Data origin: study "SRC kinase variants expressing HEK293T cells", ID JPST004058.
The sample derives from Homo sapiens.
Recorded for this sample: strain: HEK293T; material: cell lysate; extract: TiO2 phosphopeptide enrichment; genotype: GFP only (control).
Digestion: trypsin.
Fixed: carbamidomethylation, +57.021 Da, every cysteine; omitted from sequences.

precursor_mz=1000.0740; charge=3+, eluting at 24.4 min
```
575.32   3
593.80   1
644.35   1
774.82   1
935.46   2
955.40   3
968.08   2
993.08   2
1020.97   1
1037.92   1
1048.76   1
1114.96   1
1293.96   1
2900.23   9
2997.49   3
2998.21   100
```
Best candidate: GLVAAYS[Phospho]GESDS[Phospho]EEEQERGGPEREEK [20%]; or GLVAAYSGES[Phospho]DS[Phospho]EEEQERGGPEREEK [20%]; or GLVAAYS[Phospho]GES[Phospho]DSEEEQERGGPEREEK [20%]
Observed mass: 2997.200 Da
Peaks accounted for for the leading candidate: 575.32 [b6], 593.80 [y10 2+], 644.35 [b7-H3PO4], 1293.96 [y21 2+], 2998.21 [precursor]